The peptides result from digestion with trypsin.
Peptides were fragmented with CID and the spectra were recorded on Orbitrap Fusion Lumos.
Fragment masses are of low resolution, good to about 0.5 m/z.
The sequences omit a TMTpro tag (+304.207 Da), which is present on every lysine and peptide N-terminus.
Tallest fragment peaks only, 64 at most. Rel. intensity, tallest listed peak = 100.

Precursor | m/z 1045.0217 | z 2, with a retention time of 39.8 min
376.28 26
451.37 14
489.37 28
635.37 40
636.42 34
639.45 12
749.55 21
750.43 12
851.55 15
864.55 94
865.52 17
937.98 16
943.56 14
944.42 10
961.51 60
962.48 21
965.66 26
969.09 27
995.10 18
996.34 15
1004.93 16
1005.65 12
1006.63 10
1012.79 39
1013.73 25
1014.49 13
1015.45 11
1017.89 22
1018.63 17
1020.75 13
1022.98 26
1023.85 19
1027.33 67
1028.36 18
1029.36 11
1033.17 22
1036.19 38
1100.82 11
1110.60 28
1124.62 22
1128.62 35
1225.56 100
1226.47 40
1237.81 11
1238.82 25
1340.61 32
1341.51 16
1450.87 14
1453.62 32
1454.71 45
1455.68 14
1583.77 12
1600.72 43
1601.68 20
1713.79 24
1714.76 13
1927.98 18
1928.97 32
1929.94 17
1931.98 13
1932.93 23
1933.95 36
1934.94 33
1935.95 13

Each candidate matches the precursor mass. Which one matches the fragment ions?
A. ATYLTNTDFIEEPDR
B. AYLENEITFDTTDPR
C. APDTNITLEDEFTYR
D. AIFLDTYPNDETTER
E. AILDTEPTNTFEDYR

Candidate D. Totals of matched b and y ions: 3 for A, 5 for B, 3 for C, 17 for D and 6 for E.

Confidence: 0.99
Peak annotations:
mz,ion
635.37,y5
961.51,y8
1124.62,y9
1225.56,y10
1340.61,y11
1453.62,y12
1600.72,y13
1713.79,y14
376.28,b1
489.37,b2
749.55,b4
864.55,b5
965.66,b6
1128.62,b7
1454.71,b10
1583.77,b11
1110.60,b7-H2O
1036.19,p-H2O^2
865.52,b5 13C
962.48,y8 13C
1226.47,y10 13C
1341.51,y11 13C
1455.68,b10 13C
1601.68,y13 13C
1714.76,y14 13C